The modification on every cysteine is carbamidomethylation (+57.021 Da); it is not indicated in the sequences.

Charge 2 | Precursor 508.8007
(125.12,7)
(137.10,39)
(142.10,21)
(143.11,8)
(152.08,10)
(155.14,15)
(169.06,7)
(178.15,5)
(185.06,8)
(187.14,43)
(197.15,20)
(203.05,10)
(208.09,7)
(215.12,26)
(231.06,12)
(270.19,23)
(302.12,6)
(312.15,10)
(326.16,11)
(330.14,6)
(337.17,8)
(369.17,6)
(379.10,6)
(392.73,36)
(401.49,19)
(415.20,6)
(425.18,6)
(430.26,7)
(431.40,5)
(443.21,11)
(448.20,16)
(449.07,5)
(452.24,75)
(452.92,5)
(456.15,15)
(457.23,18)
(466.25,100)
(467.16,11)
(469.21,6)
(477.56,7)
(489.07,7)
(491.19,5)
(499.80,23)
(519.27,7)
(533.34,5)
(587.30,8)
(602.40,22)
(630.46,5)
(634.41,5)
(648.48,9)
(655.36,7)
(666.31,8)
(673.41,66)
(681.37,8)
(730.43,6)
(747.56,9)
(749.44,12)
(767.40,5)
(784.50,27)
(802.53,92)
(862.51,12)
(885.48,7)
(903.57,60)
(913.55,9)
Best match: LTEAK[Label:13C(6)15N(2)]PVDK[Label:13C(6)15N(2)]
How sure: high, 99%
Elemental formula: C32[13C]12H77N7[15N]4O15
Mass error: -1.6 ppm
Intensity explained: 71%
Bonds covered: 8 of 8
Neutral mass: 1015.587 Da
Order not fixed by the main ion series: none
Ion assignments: y_4 (466.25), y_7 (802.53), y_8(2+) (452.24), y_6 (673.41), y_8 (903.57), a_2 (187.14), y_1-18 (137.10), y_7-18(2+) (392.73), y_7-18 (784.50), b_2 (215.12), y_2 (270.19), p-18(2+) (499.80), y_5 (602.40), b_2-18 (197.15), y_1 (155.14), b_8 (862.51), b_3-18 (326.16), y_4 13C (467.16), b_6 (648.48), b_7 (747.56), y_6(2+) (337.17), y_6-18 (655.36), y_8-18 (885.48), b_7-17 (730.43), y_3 (369.17), b_4 (415.20), b_6-18 (630.46), b_5-18 (533.34)

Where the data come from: Source species: Homo sapiens. Conditions of this sample: strain: HEK293 Flp-In T-REx; material: whole cell lysate; medium: SILAC DMEM high glucose with 10% dialyzed FBS; time: 72 h after siRNA transfection; silac mix: TRABD siRNA versus non-targeting siRNA. Proteolysis: trypsin. The instrument was Orbitrap Ascend, and the fragmentation method was HCD. Fragment masses are of low resolution, good to about 0.5 m/z.